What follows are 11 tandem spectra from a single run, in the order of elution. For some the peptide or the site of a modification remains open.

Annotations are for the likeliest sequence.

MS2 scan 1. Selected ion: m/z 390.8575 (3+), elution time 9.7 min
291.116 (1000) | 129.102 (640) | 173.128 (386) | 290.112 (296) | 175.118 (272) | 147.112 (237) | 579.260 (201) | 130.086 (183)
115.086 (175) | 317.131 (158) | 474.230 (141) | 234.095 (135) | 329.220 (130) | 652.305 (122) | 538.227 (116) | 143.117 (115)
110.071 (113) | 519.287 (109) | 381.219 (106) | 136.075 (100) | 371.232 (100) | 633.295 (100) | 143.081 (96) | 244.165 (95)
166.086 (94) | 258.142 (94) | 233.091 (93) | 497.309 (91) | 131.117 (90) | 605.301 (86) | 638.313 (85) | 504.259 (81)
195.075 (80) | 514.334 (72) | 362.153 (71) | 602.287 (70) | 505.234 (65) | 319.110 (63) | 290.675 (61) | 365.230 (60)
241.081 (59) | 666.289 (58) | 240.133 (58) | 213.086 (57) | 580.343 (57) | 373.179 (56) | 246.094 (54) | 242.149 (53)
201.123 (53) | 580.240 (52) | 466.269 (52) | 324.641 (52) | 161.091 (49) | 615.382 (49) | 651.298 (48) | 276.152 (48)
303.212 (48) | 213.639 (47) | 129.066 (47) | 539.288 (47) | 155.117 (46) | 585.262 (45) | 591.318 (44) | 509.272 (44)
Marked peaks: {"129.102": "y1-18", "130.086": "y1-17", "147.112": "y1", "240.133": "b2-18", "258.142": "b2", "276.152": "y2", "605.301": "a5", "633.295": "b5", "651.298": "y5", "652.305": "y5 iso1"}
Match: EKNFNNFEK with an M+1 precursor
Assignment confidence: 80%
Alternatives: none of these, probability 20%
Neutral mass: 1169.551 Da (M+1 peak)

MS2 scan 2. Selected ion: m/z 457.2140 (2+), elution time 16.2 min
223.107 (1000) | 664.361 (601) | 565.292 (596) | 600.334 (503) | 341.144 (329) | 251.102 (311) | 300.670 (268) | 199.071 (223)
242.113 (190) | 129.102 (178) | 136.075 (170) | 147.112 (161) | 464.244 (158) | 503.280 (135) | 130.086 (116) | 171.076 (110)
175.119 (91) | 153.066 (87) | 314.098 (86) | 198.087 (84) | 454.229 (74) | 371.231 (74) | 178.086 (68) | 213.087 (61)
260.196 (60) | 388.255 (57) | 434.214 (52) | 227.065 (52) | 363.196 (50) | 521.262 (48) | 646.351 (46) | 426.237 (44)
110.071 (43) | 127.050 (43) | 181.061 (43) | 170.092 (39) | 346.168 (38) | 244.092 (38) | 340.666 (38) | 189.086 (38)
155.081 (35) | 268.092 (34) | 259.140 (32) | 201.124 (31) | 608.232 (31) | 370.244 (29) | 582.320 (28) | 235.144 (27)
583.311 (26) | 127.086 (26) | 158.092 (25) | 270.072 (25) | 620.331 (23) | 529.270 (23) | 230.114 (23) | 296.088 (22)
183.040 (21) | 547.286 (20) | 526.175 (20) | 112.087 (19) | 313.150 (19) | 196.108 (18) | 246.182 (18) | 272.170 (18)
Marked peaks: {"129.102": "y1-18", "130.086": "y1-17", "147.112": "y1", "171.076": "a2", "181.061": "b2-18", "199.071": "b2", "260.196": "y2", "296.088": "b3-18", "300.670": "y5^2+", "314.098": "b3", "341.144": "int. PDQ", "370.244": "y3-18", "371.231": "y3-17", "388.255": "y3", "454.229": "int. PDQI", "503.280": "y4", "526.175": "b5", "582.320": "y5-18", "583.311": "y5-17", "600.334": "y5"}
Match: DT[Dehydrated]DPDQIK
Assignment confidence: 55%
Alternatives: D[Dehydrated]TDPDQIK, probability 35%
The peaks do not settle the modification site.
Neutral mass: 912.413 Da

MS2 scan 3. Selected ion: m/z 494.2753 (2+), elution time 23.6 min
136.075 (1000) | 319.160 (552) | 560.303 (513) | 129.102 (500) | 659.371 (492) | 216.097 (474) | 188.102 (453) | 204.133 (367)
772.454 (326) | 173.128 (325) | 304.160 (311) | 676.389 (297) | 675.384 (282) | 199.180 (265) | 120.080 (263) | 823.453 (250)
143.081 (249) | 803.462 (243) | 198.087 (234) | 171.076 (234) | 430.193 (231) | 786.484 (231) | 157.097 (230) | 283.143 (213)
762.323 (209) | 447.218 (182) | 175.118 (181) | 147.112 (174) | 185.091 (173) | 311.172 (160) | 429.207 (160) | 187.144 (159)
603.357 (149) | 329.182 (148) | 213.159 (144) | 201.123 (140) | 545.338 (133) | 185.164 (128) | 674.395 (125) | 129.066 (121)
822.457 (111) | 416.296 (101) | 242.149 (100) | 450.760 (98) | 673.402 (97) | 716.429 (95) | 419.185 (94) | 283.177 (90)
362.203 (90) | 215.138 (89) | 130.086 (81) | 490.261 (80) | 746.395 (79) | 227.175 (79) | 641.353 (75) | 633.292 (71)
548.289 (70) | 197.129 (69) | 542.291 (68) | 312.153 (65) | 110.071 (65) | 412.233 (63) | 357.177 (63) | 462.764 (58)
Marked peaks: {"129.102": "y1-18", "130.086": "y1-17", "147.112": "y1", "188.102": "a2", "198.087": "b2-18", "204.133": "y2", "216.097": "b2", "311.172": "b3-18", "312.153": "b3-17", "319.160": "y3", "329.182": "b3", "357.177": "int. LQN[Deamidated]", "429.207": "y4-18", "430.193": "y4-17", "447.218": "y4", "560.303": "y5", "659.371": "y6", "772.454": "y7"}
Match: NTLVLQN[Deamidated]GK
Assignment confidence: 99%
Molecular formula: C42H74N12O15 | Theoretical neutral mass: 986.5397 Da | Precursor mass error: -3.7 ppm | Share of listed intensity explained: 40% | Neutral mass: 986.536 Da

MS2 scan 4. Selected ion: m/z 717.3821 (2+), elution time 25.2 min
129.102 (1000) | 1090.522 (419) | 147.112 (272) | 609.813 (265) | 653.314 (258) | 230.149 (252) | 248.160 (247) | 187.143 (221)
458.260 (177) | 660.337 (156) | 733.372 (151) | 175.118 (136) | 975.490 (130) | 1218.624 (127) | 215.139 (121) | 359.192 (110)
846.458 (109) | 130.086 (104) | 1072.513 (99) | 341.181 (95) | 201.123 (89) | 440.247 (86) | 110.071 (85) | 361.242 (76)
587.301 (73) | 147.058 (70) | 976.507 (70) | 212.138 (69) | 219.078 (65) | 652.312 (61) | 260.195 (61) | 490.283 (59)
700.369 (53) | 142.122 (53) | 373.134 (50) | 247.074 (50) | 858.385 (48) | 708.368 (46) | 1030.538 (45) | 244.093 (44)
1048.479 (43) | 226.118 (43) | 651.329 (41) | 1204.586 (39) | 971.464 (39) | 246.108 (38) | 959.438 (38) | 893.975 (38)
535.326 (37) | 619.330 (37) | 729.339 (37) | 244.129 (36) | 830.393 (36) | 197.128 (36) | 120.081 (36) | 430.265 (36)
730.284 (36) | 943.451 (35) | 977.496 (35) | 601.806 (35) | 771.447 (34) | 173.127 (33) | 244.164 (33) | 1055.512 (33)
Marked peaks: {"129.102": "y1-18", "130.086": "y1-17", "147.112": "y1", "187.143": "a2", "197.128": "b2-18", "215.139": "b2", "230.149": "y2-18", "244.093": "int. NE", "244.129": "int. KD", "248.160": "y2", "361.242": "y3", "373.134": "int. NEE", "430.265": "a4", "440.247": "b4-18", "458.260": "b4", "490.283": "y4", "587.301": "b5", "609.813": "y10^2+", "619.330": "y5", "651.329": "y11-18^2+", "660.337": "y11^2+", "708.368": "precursor-17^2+", "733.372": "y6", "846.458": "y7", "975.490": "y8", "1072.513": "b9", "1090.522": "y9", "1218.624": "y10"}
Match: ITKDEINEEITK with an M+1 precursor
Assignment confidence: 99%
Molecular formula: C61H105N15O24 | Theoretical neutral mass: 1431.7457 Da | Share of listed intensity explained: 68% | Neutral mass: 1432.750 Da (M+1 peak)

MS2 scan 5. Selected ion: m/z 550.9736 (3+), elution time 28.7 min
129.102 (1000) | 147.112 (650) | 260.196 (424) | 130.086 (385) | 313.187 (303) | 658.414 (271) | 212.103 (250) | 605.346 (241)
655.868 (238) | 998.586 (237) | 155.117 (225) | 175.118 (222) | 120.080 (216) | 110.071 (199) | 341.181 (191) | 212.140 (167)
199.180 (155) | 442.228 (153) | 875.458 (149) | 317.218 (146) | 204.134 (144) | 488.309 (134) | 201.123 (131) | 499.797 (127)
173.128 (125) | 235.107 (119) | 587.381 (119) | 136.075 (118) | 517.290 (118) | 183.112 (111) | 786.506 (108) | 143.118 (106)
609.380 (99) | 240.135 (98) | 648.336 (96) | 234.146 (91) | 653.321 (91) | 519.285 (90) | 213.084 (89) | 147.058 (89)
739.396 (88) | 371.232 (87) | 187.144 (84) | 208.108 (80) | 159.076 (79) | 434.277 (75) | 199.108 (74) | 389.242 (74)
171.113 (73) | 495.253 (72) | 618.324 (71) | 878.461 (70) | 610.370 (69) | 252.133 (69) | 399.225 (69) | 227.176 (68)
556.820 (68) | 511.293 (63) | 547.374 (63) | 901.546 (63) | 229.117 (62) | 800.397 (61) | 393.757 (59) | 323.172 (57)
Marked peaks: {"129.102": "y1-18", "130.086": "y1-17", "147.112": "y1", "159.076": "b2", "240.135": "int. GT[Dehydrated]V", "260.196": "y2", "313.187": "a4", "323.172": "b4-18", "341.181": "b4", "371.232": "y3-18", "389.242": "y3", "393.757": "y7^2+", "399.225": "int. AVVE", "442.228": "b5", "488.309": "y4", "499.797": "y9^2+", "517.290": "y15^3+", "556.820": "y10^2+", "587.381": "y5", "605.346": "y11^2+", "653.321": "b7", "655.868": "y12^2+", "658.414": "y6", "786.506": "y7", "901.546": "y8", "998.586": "y9"}
Match: TGT[Dehydrated]VTPNPDKAVVEIK
Assignment confidence: 75%
Alternatives: T[Dehydrated]GTVTPNPDKAVVEIK, probability 10%; none of these, probability 15%
The peaks do not settle the modification site.
Neutral mass: 1649.899 Da

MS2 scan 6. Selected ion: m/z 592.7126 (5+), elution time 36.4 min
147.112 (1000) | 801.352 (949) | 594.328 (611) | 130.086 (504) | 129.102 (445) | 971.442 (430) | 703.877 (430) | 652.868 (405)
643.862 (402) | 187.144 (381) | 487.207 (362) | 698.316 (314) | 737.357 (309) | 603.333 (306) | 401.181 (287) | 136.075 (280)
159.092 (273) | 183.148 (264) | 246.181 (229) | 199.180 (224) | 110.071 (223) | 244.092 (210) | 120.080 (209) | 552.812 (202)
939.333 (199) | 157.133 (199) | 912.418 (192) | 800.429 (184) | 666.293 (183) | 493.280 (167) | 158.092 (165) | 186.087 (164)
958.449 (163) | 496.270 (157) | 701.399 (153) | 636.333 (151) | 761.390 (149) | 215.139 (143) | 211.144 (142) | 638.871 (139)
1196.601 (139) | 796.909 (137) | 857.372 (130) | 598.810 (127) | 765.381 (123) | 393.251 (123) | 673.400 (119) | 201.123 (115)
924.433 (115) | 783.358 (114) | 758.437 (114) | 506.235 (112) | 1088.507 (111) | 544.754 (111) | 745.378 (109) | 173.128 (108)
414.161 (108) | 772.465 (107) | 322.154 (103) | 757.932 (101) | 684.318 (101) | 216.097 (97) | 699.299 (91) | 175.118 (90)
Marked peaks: {"110.071": "Imm-H", "129.102": "y1-18", "130.086": "y1-17", "147.112": "y1", "157.133": "a2", "173.128": "int. TV-28", "183.148": "int. PI-28", "187.144": "int. IT-28", "201.123": "int. TV", "211.144": "int. PI", "215.139": "int. IT", "216.097": "int. NE-28", "244.092": "int. NE", "401.181": "y7^2+", "496.270": "b9^2+", "544.754": "y10^2+", "552.812": "b10^2+", "594.328": "b11-18^2+", "603.333": "b11^2+", "643.862": "b12-18^2+", "652.868": "b12^2+", "666.293": "y12^2+", "701.399": "b13^2+", "737.357": "y7-64", "757.932": "b14^2+", "758.437": "b14^2+ iso1", "801.352": "y7", "1088.507": "y10"}
Match: AIKDAQNHLITVPIINESTVPHEM[Oxidation]SGK with an M+1 precursor
Assignment confidence: 85%
Alternatives: none of these, probability 15%
Molecular formula: C128H212N36O42S | Theoretical neutral mass: 2957.5281 Da | Share of listed intensity explained: 56% | Neutral mass: 2958.527 Da (M+1 peak)

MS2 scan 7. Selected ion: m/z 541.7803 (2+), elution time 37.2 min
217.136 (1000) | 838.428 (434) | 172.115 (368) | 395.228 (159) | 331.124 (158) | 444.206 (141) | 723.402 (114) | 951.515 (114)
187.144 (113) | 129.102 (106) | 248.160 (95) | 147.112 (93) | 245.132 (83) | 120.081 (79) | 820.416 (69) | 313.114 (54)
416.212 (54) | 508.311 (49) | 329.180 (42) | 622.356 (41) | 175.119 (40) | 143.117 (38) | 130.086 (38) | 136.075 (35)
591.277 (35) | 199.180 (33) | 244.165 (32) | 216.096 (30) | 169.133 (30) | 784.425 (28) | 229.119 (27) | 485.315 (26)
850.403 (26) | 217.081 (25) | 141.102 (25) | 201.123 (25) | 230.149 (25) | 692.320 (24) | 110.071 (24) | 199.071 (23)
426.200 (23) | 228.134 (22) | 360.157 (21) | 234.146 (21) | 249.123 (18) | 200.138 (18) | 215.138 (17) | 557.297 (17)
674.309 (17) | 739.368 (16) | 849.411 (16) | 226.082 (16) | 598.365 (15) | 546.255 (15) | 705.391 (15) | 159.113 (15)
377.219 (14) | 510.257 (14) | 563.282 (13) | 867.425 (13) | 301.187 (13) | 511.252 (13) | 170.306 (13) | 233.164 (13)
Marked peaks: {"120.081": "Imm-F", "129.102": "y1-18", "130.086": "y1-17", "147.112": "y1", "199.071": "int. DT-18", "200.138": "int. NL-28", "201.123": "int. ID-28", "216.096": "int. TN", "217.081": "int. DT", "217.136": "a2", "228.134": "int. NL", "229.119": "int. ID", "230.149": "y2-18", "245.132": "b2", "248.160": "y2", "249.123": "int. FT", "313.114": "int. DTN-18", "329.180": "int. TNL", "331.124": "int. DTN", "360.157": "b3", "377.219": "y3-18", "395.228": "y3", "444.206": "int. IDTN", "508.311": "y4", "622.356": "y5", "705.391": "y6-18", "723.402": "y6", "820.416": "y7-18", "838.428": "y7", "951.515": "y8"}
Match: MIDTNLFTK
Assignment confidence: 99%
Molecular formula: C48H79N11O15S | Theoretical neutral mass: 1081.5478 Da | Precursor mass error: -1.6 ppm | Share of listed intensity explained: 72% | Neutral mass: 1081.546 Da

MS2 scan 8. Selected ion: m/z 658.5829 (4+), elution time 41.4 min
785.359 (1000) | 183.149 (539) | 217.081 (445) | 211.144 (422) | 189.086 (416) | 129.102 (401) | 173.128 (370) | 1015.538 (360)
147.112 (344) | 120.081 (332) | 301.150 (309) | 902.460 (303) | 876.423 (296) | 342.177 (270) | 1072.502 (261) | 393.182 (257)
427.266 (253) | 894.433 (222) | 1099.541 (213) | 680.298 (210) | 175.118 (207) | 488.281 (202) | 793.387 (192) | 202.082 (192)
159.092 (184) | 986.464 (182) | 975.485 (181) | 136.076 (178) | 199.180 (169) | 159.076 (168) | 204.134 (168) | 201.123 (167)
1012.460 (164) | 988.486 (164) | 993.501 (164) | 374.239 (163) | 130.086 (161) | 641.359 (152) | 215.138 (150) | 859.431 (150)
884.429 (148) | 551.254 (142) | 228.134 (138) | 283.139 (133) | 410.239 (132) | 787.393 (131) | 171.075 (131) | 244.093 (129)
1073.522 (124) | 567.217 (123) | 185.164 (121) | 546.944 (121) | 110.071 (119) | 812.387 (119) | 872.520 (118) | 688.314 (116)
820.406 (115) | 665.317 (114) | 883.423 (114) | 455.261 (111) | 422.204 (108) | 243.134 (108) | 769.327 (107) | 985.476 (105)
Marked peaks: {"110.071": "Imm-H", "129.102": "y1-18", "130.086": "y1-17", "147.112": "y1", "159.076": "a2", "204.134": "y2", "393.182": "y7^2+", "422.204": "y4", "546.944": "y15^3+", "551.254": "y5", "567.217": "b5", "680.298": "b6", "688.314": "y6", "785.359": "y7", "793.387": "b7", "876.423": "b8-18", "884.429": "y8", "894.433": "b8", "975.485": "b9-18", "985.476": "y9", "993.501": "b9", "1072.502": "y10", "1073.522": "b10-17"}
Match: DAQN[Deamidated]HLITVPIINESTVPHEMSGK
Assignment confidence: 90%
Alternatives: DAQ[Deamidated]NHLITVPIINESTVPHEMSGK, probability 5%
The peaks do not settle the modification site.
Molecular formula: C113H183N31O39S | Theoretical neutral mass: 2630.3010 Da | Precursor mass error: +0.6 ppm | Share of listed intensity explained: 38% | Neutral mass: 2630.302 Da

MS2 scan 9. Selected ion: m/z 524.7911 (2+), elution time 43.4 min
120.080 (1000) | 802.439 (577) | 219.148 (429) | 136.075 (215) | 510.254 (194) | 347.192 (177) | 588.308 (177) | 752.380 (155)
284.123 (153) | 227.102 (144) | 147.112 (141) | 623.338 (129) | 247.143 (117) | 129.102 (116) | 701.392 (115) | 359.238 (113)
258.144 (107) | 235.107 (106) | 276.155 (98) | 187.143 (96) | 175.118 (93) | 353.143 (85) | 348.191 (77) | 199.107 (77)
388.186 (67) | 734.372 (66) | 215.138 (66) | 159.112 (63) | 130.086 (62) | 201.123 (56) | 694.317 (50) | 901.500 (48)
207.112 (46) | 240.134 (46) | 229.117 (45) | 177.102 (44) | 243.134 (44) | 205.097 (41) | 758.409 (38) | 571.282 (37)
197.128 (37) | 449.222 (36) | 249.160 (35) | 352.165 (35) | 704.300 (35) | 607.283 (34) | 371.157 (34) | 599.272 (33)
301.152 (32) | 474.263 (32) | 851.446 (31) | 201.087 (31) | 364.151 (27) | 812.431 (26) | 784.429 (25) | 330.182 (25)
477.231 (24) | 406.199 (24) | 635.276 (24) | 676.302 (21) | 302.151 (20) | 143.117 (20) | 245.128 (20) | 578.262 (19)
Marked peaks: {"120.080": "Imm-F", "175.118": "y1", "187.143": "int. TL-28", "197.128": "int. TL-18", "201.123": "int. VT", "215.138": "int. TL", "219.148": "a2", "247.143": "b2", "330.182": "b3-18", "348.191": "b3", "359.238": "y3", "474.263": "y4", "571.282": "y5-17", "588.308": "y5", "701.392": "y6", "784.429": "y7-18", "802.439": "y7", "901.500": "y8"}
Match: FVTLNDALR
Assignment confidence: 99%
Molecular formula: C47H77N13O14 | Theoretical neutral mass: 1047.5713 Da | Precursor mass error: -3.5 ppm | Share of listed intensity explained: 50% | Neutral mass: 1047.568 Da

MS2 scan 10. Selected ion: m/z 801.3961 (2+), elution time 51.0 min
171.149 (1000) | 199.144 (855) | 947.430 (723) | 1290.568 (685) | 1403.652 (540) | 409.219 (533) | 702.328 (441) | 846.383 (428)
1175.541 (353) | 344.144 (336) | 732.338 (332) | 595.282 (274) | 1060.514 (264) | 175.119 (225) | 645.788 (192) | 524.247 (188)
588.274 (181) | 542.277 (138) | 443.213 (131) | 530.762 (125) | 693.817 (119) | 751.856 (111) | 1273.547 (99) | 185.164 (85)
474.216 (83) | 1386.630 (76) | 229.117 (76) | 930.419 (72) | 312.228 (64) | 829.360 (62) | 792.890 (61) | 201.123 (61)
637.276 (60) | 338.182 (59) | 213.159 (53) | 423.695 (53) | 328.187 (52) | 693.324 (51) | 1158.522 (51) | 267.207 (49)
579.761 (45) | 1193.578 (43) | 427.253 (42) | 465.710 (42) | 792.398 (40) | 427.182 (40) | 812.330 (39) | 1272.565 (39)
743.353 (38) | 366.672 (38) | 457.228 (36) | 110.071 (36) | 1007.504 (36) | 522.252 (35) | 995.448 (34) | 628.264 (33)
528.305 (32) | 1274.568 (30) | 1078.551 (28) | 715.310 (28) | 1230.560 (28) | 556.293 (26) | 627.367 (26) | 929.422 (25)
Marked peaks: {"110.071": "Imm-H", "171.149": "a2", "175.119": "y1", "185.164": "int. VI-28", "199.144": "b2", "201.123": "int. ID-28", "213.159": "int. VI", "229.117": "int. ID", "312.228": "b3", "328.187": "int. VID", "338.182": "y2", "344.144": "int. IDD", "409.219": "y3", "423.695": "y7^2+", "427.253": "b4", "443.213": "int. VIDD", "457.228": "int. IDDL", "465.710": "y8-17^2+", "474.216": "y8^2+", "522.252": "y9-17^2+", "524.247": "y4", "530.762": "y9^2+", "542.277": "b5", "579.761": "y10-17^2+", "588.274": "y10^2+", "595.282": "y5", "637.276": "y11-17^2+", "645.788": "y11^2+", "693.324": "y12-18^2+", "693.817": "y12-17^2+", "702.328": "y12^2+", "715.310": "y6-17", "732.338": "y6", "743.353": "y13-17^2+", "751.856": "y13^2+", "792.398": "precursor-18^2+", "792.890": "precursor-17^2+", "829.360": "y7-17", "846.383": "y7", "929.422": "y8-18", "947.430": "y8", "1007.504": "b9", "1060.514": "y9", "1078.551": "b10", "1158.522": "y10-17", "1175.541": "y10", "1193.578": "b11", "1272.565": "y11-18", "1273.547": "y11-17", "1290.568": "y11", "1386.630": "y12-17", "1403.652": "y12"}
Match: VVIDDLTNHADAYR
Assignment confidence: 99%
Molecular formula: C69H108N20O24 | Theoretical neutral mass: 1600.7845 Da | Precursor mass error: -4.3 ppm | Share of listed intensity explained: 96% | Neutral mass: 1600.778 Da

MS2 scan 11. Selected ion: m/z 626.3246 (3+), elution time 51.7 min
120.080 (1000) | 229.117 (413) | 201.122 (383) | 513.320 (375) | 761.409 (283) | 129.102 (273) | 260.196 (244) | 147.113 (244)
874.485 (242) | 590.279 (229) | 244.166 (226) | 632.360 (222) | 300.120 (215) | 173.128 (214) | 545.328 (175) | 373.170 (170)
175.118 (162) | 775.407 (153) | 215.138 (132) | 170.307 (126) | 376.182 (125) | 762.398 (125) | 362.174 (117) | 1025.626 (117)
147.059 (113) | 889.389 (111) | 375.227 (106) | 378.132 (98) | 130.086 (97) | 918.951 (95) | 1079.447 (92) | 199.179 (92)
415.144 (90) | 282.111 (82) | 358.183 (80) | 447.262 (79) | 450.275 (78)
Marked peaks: {"120.080": "Imm-F", "129.102": "y1-18", "130.086": "y1-17", "147.113": "y1", "201.122": "a2", "229.117": "b2", "260.196": "y2", "300.120": "int. DPS", "373.170": "int. SGID", "375.227": "y3", "376.182": "b3", "415.144": "int. DPSD", "545.328": "y5", "590.279": "b5", "632.360": "y6", "761.409": "y7", "874.485": "y8", "889.389": "b8"}
Match: VEFVDPSDILESGIDIK with an M+1 precursor
Assignment confidence: 99%
Molecular formula: C84H134N18O30 | Theoretical neutral mass: 1874.9513 Da | Share of listed intensity explained: 64% | Neutral mass: 1875.952 Da (M+1 peak)

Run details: Digestion protease: trypsin. Mass spectrometer: Orbitrap Exploris 480. Fragmentation method: HCD.